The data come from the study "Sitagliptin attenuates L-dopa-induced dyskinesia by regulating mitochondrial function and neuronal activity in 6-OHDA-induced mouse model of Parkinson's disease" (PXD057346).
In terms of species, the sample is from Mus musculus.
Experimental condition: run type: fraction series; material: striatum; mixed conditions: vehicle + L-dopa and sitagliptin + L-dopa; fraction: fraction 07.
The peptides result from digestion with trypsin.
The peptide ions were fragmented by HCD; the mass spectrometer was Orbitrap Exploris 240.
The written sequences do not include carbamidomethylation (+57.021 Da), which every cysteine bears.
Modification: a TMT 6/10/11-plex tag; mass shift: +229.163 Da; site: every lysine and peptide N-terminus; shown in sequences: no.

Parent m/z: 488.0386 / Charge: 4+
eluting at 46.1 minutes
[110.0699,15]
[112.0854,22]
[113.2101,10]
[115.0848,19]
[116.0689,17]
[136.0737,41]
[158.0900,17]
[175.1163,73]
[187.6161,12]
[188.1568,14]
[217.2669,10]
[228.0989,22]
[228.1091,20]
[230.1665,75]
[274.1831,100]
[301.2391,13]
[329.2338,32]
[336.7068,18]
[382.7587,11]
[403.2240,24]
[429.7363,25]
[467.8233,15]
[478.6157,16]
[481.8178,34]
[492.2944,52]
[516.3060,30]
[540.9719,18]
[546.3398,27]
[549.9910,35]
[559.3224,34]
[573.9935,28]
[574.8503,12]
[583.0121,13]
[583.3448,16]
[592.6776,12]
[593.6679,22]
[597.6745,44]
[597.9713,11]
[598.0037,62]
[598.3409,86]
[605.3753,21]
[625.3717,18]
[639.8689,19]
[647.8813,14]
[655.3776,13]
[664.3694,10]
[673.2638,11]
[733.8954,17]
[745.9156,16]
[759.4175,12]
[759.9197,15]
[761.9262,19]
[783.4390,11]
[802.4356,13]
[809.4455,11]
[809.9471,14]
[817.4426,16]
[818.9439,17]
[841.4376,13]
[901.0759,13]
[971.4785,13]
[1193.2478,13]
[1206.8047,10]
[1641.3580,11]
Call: VYIKEGERLEVR
Estimated confidence: confident, 99%
Modifications: only the fixed ones | Elemental formula: C82[13C]8H151N21[15N]2O24 | Precursor error: -13.2 ppm | Intensity explained: 50% | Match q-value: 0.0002 | Precursor neutral mass: 1948.125 Da
Explained peaks: immonium R-NH3 (112.0854), immonium Y (136.0737), y1-NH3 (158.0900), y1 (175.1163), whole tag (230.1665), y2 (274.1831), a1 (301.2391), b1 (329.2338), y5²⁺ (336.7068), y3 (403.2240), y7²⁺ (429.7363), b8³⁺ (478.6157), b4²⁺ (481.8178), b2 (492.2944), y4 (516.3060), y11³⁺ (540.9719), b5²⁺ (546.3398), b10³⁺ (559.3224), b6²⁺ (574.8503), b3 (605.3753), y5-NH3 (655.3776), y9-NH3²⁺ (664.3694), y6-H2O (783.4390), y11-NH3²⁺ (802.4356), y7-NH3 (841.4376)